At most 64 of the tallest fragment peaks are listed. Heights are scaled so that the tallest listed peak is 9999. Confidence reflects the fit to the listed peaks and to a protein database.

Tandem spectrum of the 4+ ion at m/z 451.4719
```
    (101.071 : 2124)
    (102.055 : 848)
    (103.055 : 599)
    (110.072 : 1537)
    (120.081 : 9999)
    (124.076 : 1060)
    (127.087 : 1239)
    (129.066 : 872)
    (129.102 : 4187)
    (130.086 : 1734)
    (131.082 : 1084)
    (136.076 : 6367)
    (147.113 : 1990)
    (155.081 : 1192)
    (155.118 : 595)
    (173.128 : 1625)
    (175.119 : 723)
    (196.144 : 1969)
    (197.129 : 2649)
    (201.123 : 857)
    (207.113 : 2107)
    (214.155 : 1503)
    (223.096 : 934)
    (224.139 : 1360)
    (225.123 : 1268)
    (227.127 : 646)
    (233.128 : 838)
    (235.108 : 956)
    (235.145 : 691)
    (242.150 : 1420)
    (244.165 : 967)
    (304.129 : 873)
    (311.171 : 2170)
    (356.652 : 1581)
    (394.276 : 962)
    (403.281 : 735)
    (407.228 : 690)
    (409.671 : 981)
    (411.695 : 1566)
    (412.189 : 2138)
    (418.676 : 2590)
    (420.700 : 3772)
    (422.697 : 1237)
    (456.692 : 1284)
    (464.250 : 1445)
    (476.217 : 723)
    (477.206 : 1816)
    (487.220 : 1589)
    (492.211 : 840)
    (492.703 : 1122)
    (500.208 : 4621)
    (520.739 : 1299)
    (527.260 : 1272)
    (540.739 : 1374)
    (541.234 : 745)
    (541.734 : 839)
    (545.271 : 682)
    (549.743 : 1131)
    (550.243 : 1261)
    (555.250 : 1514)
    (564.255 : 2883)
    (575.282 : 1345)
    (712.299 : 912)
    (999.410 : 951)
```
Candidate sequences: {"QLSFSLSAEPIQGPYK plus a calcium ion in place of two protons (+37.947 Da), site not determined": "40%"}
Measured neutral mass: 1801.858 Da
Annotated peaks:
147.113: y1
407.228: y3
464.250: y4
520.739: y9(2+)
564.255: y10(2+)
242.150: b2
129.102: y1-H2O
130.086: y1-NH3
575.282: y5-NH3
476.217: y8-H2O(2+)
555.250: y10-H2O(2+)
224.139: b2-H2O
225.123: b2-NH3
311.171: b3-H2O
545.271: b5-H2O
101.071: a1
214.155: a2
120.081: imm. F
136.076: imm. Y

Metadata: Taxon: Rattus norvegicus. The sample: method: nanoLC-MS/MS, data-dependent acquisition, label-free. Proteolysis: trypsin.